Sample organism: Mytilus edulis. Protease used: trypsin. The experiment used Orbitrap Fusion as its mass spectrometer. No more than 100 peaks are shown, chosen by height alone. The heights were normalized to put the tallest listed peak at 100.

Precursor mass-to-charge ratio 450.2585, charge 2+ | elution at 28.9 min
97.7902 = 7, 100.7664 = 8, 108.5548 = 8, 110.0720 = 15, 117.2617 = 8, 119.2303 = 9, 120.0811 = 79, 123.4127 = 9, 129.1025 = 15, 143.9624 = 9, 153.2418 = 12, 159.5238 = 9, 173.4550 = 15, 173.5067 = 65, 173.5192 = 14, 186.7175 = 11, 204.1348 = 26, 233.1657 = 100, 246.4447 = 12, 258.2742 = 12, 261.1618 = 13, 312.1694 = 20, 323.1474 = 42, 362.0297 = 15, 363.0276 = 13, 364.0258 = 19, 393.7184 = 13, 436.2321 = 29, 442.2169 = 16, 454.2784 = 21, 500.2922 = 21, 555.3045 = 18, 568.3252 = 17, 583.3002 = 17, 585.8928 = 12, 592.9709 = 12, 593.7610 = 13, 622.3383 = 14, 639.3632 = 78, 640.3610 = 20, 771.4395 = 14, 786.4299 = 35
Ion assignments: 204.1348 (y2), 454.2784 (y4), 568.3252 (y5), 639.3632 (y6), 786.4299 (y7), 393.7184 (y7^2), 261.1618 (b2), 583.3002 (b5), 129.1025 (y1-H2O), 622.3383 (y6-NH3), 233.1657 (a2), 555.3045 (a5), 323.1474 (internal ANH), 436.2321 (internal ANHL), 110.0720 (imm. H), 120.0811 (imm. F), 640.3610 (y6+i)
Best hit: LFANHLGK, high, 99%
Mods: none | Chemical formula: C42H66N12O10 | Monoisotopic mass: 898.5025 Da | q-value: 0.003 | Source protein: MYH6_7 (MEDL_36678, A0A8S3SV11) | Position in protein: 595-602 | Organism: Mytilus edulis | Measured neutral mass: 898.502 Da | Order not fixed by the main ion series: G7-K8